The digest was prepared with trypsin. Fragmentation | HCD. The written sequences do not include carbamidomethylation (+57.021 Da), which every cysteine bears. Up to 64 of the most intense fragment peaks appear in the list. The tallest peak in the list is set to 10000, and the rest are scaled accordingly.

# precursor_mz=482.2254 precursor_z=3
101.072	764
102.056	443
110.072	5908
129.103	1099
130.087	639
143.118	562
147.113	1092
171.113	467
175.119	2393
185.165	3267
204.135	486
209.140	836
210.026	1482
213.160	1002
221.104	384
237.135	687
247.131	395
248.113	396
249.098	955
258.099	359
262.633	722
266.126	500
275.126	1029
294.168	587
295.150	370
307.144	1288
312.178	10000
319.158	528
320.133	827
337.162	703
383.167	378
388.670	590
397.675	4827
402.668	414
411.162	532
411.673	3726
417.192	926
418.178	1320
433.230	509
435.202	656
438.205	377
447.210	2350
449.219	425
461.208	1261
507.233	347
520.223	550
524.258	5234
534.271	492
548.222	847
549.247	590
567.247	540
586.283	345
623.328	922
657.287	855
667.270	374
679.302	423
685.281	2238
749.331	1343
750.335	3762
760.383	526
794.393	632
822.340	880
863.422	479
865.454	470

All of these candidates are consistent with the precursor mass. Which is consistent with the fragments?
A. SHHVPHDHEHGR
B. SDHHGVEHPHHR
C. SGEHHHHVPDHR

Candidate C: SGEHHHHVPDHR. Compare the matched b and y ions: 2 for A, 3 for B and 14 for C.

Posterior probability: 0.99
Annotated peaks: 175.119 is y1, 312.178 is y2, 524.258 is y4, 262.633 is y4^2+, 623.328 is y5, 760.383 is y6, 586.283 is y9^2+, 411.162 is b4, 548.222 is b5, 685.281 is b6, 822.340 is b7, 411.673 is b7^2+, 461.208 is b8^2+, 567.247 is b10^2+, 294.168 is y2-18, 295.150 is y2-17, 507.233 is y4-17, 667.270 is b6-18, 402.668 is b7-18^2+, 383.167 is a4, 520.223 is a5, 657.287 is a6, 209.140 is int. HV-28, 237.135 is int. HV, 247.131 is int. HH-28, 275.126 is int. HH, 549.247 is int. HHHH, 102.056 is immonium E, 110.072 is immonium H